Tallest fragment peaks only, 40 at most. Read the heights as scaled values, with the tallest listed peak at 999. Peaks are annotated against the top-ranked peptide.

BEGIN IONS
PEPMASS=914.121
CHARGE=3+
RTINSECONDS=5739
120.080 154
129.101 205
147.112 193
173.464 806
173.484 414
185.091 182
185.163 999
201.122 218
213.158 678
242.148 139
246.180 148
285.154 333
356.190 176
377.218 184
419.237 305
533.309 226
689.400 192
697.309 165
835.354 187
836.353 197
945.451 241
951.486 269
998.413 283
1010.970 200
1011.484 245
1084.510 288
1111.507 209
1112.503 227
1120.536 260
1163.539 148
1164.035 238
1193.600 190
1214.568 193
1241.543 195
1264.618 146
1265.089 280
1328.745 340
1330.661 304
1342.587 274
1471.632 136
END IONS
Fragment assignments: {"a2": 185.163, "b2": 213.158, "y12": 1330.661, "y19²⁺": 1084.510, "y9": 951.486, "b9": 1011.484, "y17²⁺": 945.451, "y21²⁺ isotope": 1164.035, "y5": 533.309, "internal-VT": 201.122, "y20-NH3²⁺": 1111.507, "y1-H2O": 129.101, "y18²⁺": 1010.970, "y1": 147.112, "y7": 689.400, "y11": 1193.600, "y3": 377.218, "F immonium": 120.080, "y2": 246.180, "y21²⁺": 1163.539, "y23²⁺": 1264.618}
Possible identities:
1) LVTTSAFMC[+57.0215]NTAIHEIFDGVGVMVK	0.99
Monoisotopic mass: 2739.3434 Da; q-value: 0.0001; Neutral mass: 2739.341 Da; Stretches of unproven order: L1-V2, S5-A6, N10-I13, E15-I16, F17-D18, G19-V20, G21-V22

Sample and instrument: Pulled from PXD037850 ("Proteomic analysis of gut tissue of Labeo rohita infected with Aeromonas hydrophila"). The specimen is from Labeo rohita. Sample conditions: material: intestine tissue; treatment: vehicle (PBS injection); time: 48 hours post infection. Protease used: trypsin. Instrument: Orbitrap Fusion, HCD.